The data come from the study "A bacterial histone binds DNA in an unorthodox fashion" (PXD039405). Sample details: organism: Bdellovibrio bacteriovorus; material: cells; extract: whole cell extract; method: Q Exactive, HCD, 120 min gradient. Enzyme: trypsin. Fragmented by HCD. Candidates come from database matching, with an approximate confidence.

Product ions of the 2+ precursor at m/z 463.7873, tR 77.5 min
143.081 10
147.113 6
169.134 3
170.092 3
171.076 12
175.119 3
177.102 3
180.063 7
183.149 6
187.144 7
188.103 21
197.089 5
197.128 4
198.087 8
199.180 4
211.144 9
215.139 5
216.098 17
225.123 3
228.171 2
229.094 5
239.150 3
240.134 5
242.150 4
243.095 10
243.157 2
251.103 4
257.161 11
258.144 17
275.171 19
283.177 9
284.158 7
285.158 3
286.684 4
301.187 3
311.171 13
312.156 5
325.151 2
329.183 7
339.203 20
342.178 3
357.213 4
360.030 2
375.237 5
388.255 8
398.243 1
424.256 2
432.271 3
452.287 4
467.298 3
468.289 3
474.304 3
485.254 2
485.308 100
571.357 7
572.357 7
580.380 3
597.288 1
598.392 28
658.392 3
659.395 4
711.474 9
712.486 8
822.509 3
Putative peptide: NTLIPLQK (high)
Modified residues: none; Calculated monoisotopic mass: 925.5597 Da; Precursor mass error: +0.4 ppm; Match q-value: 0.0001
Fragment assignments:
  147.113 y1
  275.171 y2
  388.255 y3
  485.308 y4
  243.157 y4^2
  598.392 y5
  711.474 y6
  216.098 b2
  329.183 b3
  257.161 y2-H2O
  258.144 y2-NH3
  467.298 y4-H2O
  198.087 b2-H2O
  311.171 b3-H2O
  312.156 b3-NH3
  424.256 b4-H2O
  188.103 a2
  301.187 a3
  183.149 int IP-CO
  187.144 int TL-CO
  197.128 int TL-H2O
  211.144 int IP
  215.139 int TL
  242.150 int LQ
  339.203 int PLQ
  452.287 int IPLQ